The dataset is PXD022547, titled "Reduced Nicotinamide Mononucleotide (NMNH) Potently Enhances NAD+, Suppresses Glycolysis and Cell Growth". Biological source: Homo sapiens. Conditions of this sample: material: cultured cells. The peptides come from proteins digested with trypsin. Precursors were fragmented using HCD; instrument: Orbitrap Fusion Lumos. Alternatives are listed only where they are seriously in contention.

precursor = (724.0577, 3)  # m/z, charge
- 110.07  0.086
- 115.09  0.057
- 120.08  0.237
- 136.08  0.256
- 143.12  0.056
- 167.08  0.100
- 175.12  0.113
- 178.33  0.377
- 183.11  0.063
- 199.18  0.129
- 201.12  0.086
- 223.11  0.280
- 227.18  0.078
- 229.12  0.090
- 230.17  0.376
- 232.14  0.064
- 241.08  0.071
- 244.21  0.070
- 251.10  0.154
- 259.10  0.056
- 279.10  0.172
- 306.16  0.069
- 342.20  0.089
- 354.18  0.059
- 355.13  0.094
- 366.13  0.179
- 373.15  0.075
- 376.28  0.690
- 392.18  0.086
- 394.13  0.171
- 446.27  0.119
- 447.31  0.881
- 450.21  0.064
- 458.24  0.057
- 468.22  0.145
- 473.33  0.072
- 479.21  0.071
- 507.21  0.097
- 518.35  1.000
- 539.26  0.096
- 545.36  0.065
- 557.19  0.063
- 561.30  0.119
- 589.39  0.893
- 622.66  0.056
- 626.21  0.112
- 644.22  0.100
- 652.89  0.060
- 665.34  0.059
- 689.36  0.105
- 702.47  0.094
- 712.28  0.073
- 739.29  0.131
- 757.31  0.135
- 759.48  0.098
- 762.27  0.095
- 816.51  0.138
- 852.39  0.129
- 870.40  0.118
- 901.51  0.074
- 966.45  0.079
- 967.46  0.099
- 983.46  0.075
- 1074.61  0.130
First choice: SYDYDLIIIGGGSGGLAAAK(tmt) [0.99]
Modifications: a TMT 6/10/11-plex tag on K20; Elemental formula: C95[13C]4H157N22[15N]O31; Precursor mass error: -0.4 ppm; Backbone bonds with an ion: 12 of 19; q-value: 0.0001; Source protein: Thioredoxin reductase 1, cytoplasmic (TXNRD1, Q16881); Protein positions: 160-179; Taxon: Homo sapiens
Annotation: 136.08 [immonium Y] | 199.18 [internal LI-CO] | 201.12 [internal DL-CO] | 223.11 [a2] | 227.18 [internal LI] | 229.12 [internal DL] | 230.17 [tag ion] | 251.10 [b2] | 279.10 [internal YD] | 342.20 [internal DLI] | 366.13 [b3] | 376.28 [y1] | 392.18 [internal YDL] | 394.13 [internal DYD] | 447.31 [y2] | 507.21 [internal DYDL] | 518.35 [y3] | 557.19 [internal YDYD] | 589.39 [y4] | 626.21 [b5-H2O] | 644.22 [b5] | 702.47 [y5] | 739.29 [b6-H2O] | 757.31 [b6] | 816.51 [y7] | 983.46 [b8] | 1074.61 [y11]